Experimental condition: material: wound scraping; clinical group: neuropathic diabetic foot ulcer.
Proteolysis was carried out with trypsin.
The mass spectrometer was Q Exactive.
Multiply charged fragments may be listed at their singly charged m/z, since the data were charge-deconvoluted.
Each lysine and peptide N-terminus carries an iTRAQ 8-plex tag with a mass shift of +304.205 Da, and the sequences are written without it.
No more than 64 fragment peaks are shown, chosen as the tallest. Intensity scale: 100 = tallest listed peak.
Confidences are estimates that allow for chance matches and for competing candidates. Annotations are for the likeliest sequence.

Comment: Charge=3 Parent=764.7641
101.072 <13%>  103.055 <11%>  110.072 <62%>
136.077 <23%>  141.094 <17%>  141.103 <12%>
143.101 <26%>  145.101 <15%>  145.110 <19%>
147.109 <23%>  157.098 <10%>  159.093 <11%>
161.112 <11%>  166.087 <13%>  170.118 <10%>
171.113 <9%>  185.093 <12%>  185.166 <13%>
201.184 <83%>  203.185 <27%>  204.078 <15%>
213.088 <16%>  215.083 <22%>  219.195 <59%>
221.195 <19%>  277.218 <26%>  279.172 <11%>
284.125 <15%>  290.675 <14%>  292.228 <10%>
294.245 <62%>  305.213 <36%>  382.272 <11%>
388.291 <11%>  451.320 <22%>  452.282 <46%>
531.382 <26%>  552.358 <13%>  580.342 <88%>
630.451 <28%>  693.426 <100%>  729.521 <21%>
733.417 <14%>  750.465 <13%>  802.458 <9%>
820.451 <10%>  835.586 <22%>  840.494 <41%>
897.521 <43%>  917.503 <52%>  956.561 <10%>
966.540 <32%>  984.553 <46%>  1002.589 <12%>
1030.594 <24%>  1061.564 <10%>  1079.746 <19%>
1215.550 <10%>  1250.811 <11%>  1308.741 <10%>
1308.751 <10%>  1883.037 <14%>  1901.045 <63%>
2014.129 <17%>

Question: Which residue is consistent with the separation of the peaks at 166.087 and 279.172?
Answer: A gap of 113.085 fits leucine or isoleucine (L/I), residue mass 113.084.

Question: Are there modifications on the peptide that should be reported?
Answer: Modifications to report: none.

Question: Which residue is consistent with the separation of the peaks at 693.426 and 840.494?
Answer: The match is phenylalanine (F): gap 147.068, residue mass 147.068.

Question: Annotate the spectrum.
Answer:
m/z 166.087: y1 +F
m/z 279.172: y2 +L
m/z 1308.751: y9
m/z 452.282: b1 +F
m/z 580.342: b2 +Q
m/z 693.426: b3 +L
m/z 840.494: b4 +F
m/z 897.521: b5 +G
m/z 984.553: b6 +S
m/z 1901.045: b12
m/z 2014.129: b13 +L
m/z 966.540: b6-H2O
m/z 1883.037: b12-H2O
m/z 956.561: a6
m/z 733.417: int(GQKD)
m/z 917.503: int(PSGQKD)
m/z 101.072: Q immonium
m/z 305.213: whole tag

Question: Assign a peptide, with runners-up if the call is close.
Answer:
1) FQLFGSPSGQKDLLF	firm, 99%

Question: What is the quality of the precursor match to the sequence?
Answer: Theoretical m/z 764.7665; mass error -3.1 ppm.

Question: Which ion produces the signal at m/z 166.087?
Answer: mz=166.087; ion=y1; description=the last residue (F), charge 1+

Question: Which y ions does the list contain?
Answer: y1, y2 and y9.

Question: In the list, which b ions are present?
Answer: b1, b2, b3, b4, b5, b6, b12 and b13.